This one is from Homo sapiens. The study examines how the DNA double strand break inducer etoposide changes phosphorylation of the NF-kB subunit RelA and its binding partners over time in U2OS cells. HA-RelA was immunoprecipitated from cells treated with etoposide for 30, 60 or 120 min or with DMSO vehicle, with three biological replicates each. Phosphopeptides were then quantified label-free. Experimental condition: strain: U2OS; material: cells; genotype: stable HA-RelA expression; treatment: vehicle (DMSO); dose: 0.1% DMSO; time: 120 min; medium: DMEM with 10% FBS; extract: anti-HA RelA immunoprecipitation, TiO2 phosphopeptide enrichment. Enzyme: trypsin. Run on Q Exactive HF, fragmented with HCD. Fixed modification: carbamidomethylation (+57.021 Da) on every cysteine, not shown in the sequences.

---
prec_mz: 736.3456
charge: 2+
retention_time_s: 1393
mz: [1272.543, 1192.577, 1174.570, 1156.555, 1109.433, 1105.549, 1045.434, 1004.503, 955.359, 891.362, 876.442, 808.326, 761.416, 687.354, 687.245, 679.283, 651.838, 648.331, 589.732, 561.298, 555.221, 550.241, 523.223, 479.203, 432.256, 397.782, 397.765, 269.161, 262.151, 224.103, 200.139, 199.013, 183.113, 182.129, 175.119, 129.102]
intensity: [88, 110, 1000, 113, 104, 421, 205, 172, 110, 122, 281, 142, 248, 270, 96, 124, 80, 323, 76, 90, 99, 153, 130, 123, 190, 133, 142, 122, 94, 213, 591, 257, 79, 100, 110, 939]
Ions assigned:
mz,ion
175.119,y1
182.129,b2-H2O
183.113,b2-NH3
200.139,b2
262.151,y2
269.161,b3-H3PO4
432.256,y4
561.298,y5
648.331,y6
651.838,y12-H3PO4^2+
687.354,precursor-H3PO4^2+
761.416,y7
876.442,y8
1004.503,y9
1105.549,y10
1174.570,y11-H3PO4
1272.543,y11
Match: AKS(ph)TQDLSEGISR (0.98)
Molecular formula: C56H99N18O26P
Precursor mass error: +3.5 ppm
Matched intensity: 56%
Bond coverage: 10 of 12
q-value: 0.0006
Protein: A-kinase anchor protein 5 (AKAP5, P24588)
Residues: 176-188
Protein's organism: Homo sapiens
Neutral mass: 1470.677 Da